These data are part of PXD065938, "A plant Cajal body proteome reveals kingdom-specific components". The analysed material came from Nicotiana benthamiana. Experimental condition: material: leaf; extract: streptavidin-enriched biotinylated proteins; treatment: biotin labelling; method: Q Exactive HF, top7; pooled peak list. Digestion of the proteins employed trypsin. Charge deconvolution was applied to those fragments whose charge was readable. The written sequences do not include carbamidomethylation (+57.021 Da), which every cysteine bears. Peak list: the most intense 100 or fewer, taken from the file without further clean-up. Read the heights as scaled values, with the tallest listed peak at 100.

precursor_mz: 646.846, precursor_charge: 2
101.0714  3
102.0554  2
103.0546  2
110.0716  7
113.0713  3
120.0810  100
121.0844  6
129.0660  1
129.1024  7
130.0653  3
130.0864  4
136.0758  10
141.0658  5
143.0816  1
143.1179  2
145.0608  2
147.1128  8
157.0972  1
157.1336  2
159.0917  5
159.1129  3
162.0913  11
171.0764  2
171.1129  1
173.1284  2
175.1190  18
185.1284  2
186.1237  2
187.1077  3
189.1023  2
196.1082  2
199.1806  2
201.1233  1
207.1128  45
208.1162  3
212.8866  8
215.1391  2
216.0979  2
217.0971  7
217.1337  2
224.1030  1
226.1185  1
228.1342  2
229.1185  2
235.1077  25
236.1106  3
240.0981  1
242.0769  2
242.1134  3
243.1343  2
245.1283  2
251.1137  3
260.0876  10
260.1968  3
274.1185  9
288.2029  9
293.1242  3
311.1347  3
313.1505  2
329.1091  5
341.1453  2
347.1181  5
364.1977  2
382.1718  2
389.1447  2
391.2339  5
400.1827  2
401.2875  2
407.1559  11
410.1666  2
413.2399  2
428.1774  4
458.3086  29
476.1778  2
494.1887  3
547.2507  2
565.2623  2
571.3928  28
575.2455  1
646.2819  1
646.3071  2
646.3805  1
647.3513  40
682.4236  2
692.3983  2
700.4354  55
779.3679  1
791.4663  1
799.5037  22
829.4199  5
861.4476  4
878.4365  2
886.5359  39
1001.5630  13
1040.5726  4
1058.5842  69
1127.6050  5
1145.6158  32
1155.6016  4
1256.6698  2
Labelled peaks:
* 175.1190 = y1 +R
* 288.2029 = y2 +I
* 401.2875 = y3 +I
* 458.3086 = y4 +G
* 571.3928 = y5 +L
* 700.4354 = y6 +E
* 799.5037 = y7 +V
* 886.5359 = y8 +S
* 1001.5630 = y9 +D
* 1058.5842 = y10 +G
* 1145.6158 = y11 +S
* 235.1077 = b2 +FS
* 407.1559 = b4 +GD
* 494.1887 = b5 +S
* 682.4236 = y6-H2O
* 1040.5726 = y10-H2O
* 1127.6050 = y11-H2O
* 217.0971 = b2-H2O
* 274.1185 = b3-H2O
* 389.1447 = b4-H2O
* 476.1778 = b5-H2O
* 575.2455 = b6-H2O
* 207.1128 = a2
* 143.1179 = int. LG-CO
* 145.0608 = int. SG
* 159.1129 = int. SV-CO
* 171.1129 = int. LG
* 187.1077 = int. SV
* 201.1233 = int. VE-CO
* 215.1391 = int. EL-CO
* 229.1185 = int. VE
* 242.0769 = int. SGD-H2O
* 243.1343 = int. EL
* 260.0876 = int. SGD
* 347.1181 = int. SGDS
* 413.2399 = int. ELGI
* 102.0554 = imm. E
* 120.0810 = imm. F
* 121.0844 = imm. F isotope
* 208.1162 = a2 isotope
* 236.1106 = b2 isotope
First choice: FSGDSVELGIIR
Match probability: 0.99
Formula: C57H93N15O19
Theoretical neutral mass: 1291.6772 Da
Backbone bonds with an ion: 11 of 11
Measured neutral mass: 1291.677 Da
Stretches of unproven order: none